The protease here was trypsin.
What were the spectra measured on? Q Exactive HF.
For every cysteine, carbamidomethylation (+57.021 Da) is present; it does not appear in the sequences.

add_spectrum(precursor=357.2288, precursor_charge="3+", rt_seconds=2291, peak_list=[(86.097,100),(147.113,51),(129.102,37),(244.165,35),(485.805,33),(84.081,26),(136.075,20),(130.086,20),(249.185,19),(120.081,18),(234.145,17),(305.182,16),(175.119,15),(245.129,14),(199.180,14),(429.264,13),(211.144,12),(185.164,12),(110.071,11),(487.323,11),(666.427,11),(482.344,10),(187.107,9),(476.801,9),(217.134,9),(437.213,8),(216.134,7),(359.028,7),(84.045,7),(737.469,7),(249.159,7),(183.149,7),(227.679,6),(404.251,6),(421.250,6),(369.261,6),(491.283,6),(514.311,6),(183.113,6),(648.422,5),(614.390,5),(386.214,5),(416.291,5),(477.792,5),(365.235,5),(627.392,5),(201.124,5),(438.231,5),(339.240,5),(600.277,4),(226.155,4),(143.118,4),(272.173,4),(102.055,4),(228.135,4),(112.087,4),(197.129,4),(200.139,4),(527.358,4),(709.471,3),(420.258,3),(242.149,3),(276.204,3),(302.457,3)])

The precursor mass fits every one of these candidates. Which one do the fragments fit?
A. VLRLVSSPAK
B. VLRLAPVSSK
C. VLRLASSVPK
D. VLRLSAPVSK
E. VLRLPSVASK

E fits best. Matched b and y fragment ions: 5 for A, 6 for B, 6 for C, 7 for D and 10 for E.

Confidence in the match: very high
Labelled peaks: Imm-K-NH3 (84.081); Imm-L/I (86.097); Imm-R-NH3 (112.087); y1-H2O (129.102); y1-NH3 (130.086); y1 (147.113); int. LP-CO (183.149); a2 (185.164); int. SV (187.107); int. LP (211.144); y2-H2O (216.134); y2 (234.145); y3 (305.182); b3 (369.261); y4 (404.251); y8-H2O²⁺ (420.258); y8²⁺ (429.264); y9-H2O²⁺ (476.801); b4 (482.344); y9²⁺ (485.805); y5 (491.283); b6-H2O (648.422); b6 (666.427)